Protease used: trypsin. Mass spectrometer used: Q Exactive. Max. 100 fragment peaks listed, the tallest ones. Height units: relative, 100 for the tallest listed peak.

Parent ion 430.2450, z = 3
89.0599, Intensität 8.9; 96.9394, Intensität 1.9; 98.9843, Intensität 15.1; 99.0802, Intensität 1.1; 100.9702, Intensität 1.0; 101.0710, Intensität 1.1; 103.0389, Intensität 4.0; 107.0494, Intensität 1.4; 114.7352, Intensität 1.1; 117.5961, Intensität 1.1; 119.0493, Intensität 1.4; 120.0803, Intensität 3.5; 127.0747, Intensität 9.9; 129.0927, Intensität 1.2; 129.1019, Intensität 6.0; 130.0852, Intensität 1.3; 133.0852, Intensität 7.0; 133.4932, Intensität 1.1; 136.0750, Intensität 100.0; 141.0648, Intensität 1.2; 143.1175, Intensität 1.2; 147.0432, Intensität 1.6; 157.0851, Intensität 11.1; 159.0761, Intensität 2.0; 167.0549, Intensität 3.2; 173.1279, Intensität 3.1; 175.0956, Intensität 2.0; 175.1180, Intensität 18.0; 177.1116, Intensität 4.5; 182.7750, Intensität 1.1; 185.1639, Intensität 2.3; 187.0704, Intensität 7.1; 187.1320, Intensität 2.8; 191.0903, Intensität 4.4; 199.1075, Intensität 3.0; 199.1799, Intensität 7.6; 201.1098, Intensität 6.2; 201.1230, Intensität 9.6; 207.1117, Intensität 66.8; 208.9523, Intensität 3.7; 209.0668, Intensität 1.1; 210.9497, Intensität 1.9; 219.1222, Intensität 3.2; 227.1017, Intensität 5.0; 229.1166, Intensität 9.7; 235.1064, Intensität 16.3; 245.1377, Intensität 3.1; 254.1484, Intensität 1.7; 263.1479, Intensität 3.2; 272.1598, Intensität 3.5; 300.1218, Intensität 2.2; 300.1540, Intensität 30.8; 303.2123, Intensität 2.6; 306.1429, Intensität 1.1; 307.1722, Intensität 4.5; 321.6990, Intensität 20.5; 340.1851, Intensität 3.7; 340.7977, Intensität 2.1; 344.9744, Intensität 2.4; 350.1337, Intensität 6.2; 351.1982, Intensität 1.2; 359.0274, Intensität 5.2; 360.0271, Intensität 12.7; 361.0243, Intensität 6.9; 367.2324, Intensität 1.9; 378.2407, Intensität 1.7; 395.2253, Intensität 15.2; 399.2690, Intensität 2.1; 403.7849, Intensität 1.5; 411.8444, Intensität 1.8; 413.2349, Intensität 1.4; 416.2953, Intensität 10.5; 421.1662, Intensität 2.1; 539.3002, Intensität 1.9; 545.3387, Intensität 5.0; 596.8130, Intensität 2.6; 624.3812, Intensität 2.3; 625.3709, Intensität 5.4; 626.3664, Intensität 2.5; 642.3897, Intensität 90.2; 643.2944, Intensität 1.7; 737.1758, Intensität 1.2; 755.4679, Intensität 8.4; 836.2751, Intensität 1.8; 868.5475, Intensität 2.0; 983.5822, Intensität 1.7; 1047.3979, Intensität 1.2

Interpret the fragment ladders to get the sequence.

The precursor appears at m/z 430.2450 with charge 3+; its neutral mass is 1287.713 Da.

The y-ion series, read from the C-terminus, with a start of 19.018 (water plus a proton):
y1 175.1180: +156.1002 = R
y2 303.2123: +128.0943 = K
y3 416.2953: +113.0830 = L/I
y4 545.3387: +129.0434 = E
y5 642.3897: +97.0510 = P
y6 755.4679: +113.0782 = L/I
y8 983.5822: +228.1143 = possibly D + L/I, or E + V (order not shown)
Last y ion to MH+: 305.14 = an unread stretch

In the b series, reading runs from the N-terminus and begins at a proton (1.007):
b2 235.1064: +234.0991 = possibly A + Y, or F + S, or H + P (order not shown)
b3 306.1429: +71.0365 = A
b4 421.1662: +115.0233 = D

b 421.1662 plus y 755.4679 differs from the neutral mass plus two protons by 113.09 = L/I

From these steps alone: [234.0991 Da]ADLLPELKR. Any L could be I.

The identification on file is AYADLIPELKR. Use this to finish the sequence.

AY accounts for the 234.0991 gap (calc. 234.100).
The whole peptide comes to 1287.719 Da, against 1287.713 measured.

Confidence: almost certain, 99%
Fragment ions: y1 (175.1180), y2 (303.2123), y3 (416.2953), y4 (545.3387), y5 (642.3897), y5²⁺ (321.6990), y6 (755.4679), y6²⁺ (378.2407), y8 (983.5822), b2 (235.1064), b3 (306.1429), b4 (421.1662), y3-NH3 (399.2690), y5-H2O (624.3812), a2 (207.1117), internal AD-CO (159.0761), internal AD (187.0704), internal PE-CO (199.1075), internal DL-CO (201.1230), internal PE (227.1017), internal DL (229.1166), internal ADL (300.1540), internal IPE (340.1851), internal YAD (350.1337), internal ADLI (413.2349), immonium Y (136.0750)